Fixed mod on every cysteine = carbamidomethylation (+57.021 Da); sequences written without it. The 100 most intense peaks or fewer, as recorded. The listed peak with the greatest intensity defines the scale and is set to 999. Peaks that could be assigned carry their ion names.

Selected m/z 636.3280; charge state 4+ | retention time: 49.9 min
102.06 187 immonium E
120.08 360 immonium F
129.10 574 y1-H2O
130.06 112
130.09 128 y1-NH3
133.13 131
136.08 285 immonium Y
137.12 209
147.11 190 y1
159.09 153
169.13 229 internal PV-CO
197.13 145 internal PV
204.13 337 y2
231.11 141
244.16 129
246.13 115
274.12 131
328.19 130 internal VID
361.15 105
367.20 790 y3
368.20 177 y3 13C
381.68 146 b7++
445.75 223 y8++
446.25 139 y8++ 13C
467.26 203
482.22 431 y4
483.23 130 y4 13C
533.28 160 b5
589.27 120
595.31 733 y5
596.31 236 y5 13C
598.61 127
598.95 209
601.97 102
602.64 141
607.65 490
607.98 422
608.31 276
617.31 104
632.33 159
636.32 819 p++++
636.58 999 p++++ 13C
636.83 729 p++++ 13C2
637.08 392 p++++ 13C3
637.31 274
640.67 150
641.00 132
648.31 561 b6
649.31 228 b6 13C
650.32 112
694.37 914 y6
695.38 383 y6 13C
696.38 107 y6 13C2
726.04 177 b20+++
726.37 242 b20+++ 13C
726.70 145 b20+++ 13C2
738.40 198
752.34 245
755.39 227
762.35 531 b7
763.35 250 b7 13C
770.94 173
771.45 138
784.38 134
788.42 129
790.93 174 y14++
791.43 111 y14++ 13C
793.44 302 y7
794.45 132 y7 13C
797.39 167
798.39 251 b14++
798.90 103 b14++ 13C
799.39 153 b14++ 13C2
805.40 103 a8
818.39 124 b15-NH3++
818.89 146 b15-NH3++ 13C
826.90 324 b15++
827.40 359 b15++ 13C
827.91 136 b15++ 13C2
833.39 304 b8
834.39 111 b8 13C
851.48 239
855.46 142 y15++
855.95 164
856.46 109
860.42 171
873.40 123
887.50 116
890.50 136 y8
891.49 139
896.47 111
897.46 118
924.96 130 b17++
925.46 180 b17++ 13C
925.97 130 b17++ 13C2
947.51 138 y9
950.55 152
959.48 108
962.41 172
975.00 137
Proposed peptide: ARGTFDNAETKKEFGPVVIDYGK (0.99)
Mods: none | Calculated mass: 2541.2864 Da | Mass error: -1.4 ppm | Share of listed intensity explained: 68% | Backbone bonds with an ion: 14 of 22 | Source protein: Cytoplasmic dynein 1 heavy chain 1 (DYNC1H1, Q14204) | Taxon: Homo sapiens | Observed mass: 2541.283 Da

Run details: Taxonomy: Homo sapiens. Experimental condition: extract: whole proteome; method: triplex SILAC (light/medium/heavy), basic reversed-phase fractionation, Q Exactive; silac mix: light lenalidomide 1 uM, medium lenalidomide 10 uM, heavy DMSO; fraction: 06. The proteins underwent trypsin digestion. Method used for fragmentation: HCD.